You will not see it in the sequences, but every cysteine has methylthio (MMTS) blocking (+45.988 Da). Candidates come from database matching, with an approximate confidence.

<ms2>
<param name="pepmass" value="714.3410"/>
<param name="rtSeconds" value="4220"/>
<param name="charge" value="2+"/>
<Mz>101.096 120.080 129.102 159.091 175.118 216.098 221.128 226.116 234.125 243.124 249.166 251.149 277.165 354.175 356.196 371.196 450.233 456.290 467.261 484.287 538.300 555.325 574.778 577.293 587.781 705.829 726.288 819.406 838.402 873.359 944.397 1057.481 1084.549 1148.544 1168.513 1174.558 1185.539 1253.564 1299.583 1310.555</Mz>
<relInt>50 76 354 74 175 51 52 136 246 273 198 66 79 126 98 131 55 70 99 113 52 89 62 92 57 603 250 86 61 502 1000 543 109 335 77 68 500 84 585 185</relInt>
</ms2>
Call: KNQLAFCSTVDR, probability 99%
Elemental formula: C59H98N18O19S2
Mass error: -1.6 ppm
Explained intensity: 67%
Bonds covered: 8 of 11
Order taken from the database: S8-D11
Interpreted peaks:
* 120.080 = F immonium
* 175.118 = y1
* 226.116 = b2-NH3
* 354.175 = b3-NH3
* 356.196 = internal NQL
* 456.290 = a4
* 467.261 = b4-NH3
* 484.287 = b4
* 538.300 = b5-NH3
* 555.325 = b5
* 577.293 = y5
* 705.829 = parent-NH3(2+)
* 726.288 = y6
* 873.359 = y7
* 944.397 = y8
* 1057.481 = y9
* 1168.513 = y10-NH3
* 1185.539 = y10
* 1253.564 = b11
* 1299.583 = y11

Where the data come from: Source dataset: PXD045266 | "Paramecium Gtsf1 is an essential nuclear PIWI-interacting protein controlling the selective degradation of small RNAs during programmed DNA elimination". Sample origin: Paramecium triaurelia. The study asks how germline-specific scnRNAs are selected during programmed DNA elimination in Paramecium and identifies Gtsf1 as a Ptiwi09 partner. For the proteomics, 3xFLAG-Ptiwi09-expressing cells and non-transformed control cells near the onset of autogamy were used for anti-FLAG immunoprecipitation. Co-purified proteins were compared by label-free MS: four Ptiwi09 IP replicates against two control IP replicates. Sample conditions: strain: 51; material: whole cells; time: about 1.5 h before onset of autogamy; extract: anti-FLAG immunoprecipitation. Digested with trypsin. Note that the instrument was LTQ Orbitrap Elite.